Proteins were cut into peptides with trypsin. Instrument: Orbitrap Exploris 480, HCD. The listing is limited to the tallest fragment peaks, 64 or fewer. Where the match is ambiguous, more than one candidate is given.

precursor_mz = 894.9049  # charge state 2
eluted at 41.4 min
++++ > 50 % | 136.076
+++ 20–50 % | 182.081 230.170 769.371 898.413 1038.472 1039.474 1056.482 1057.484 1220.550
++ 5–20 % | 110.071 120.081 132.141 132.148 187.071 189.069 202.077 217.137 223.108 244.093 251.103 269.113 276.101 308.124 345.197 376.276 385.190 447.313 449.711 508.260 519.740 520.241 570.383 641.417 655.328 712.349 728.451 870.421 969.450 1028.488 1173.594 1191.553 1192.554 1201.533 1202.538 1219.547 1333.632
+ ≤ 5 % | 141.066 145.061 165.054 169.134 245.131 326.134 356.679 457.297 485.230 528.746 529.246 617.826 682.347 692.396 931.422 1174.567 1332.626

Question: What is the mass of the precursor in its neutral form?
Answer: Take the m/z, subtract 1.00728, multiply what remains by 2, and you get 1787.795 Da.

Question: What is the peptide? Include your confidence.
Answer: (tmt)-DYFGGEASYLMGSY - 0.99

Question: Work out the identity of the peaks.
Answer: 120.081: immonium F, 136.076: immonium Y, 145.061: internal GS, 182.081: y1, 187.071: internal GE, 189.069: internal MG, 217.137: internal LM-CO, 230.170: cleaved tag, 244.093: internal GGE, 245.131: internal LM, 251.103: y2-H2O, 269.113: y2, 276.101: internal MGS, 308.124: y3-H2O, 326.134: y3, 345.197: b1, 508.260: b2, 655.328: b3, 712.349: b4, 769.371: b5, 870.421: a6, 898.413: b6, 969.450: b7, 1028.488: a8, 1038.472: b8-H2O, 1039.474: b8-H2O isotope, 1056.482: b8, 1057.484: b8 isotope, 1191.553: a9, 1192.554: a9 isotope, 1201.533: b9-H2O, 1219.547: b9, 1332.626: b10

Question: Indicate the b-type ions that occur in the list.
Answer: b1, b2, b3, b4, b5, b6, b7, b8, b9 and b10.

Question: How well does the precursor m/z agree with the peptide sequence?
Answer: With a calculated m/z of 894.9030, the error comes to +2.1 ppm.

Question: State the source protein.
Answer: TonB-dependent siderophore receptor (EU348_10515, A0A411DMP3, Chryseobacterium indologenes), residues 250 to 263.

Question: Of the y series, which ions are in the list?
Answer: y1, y2 and y3.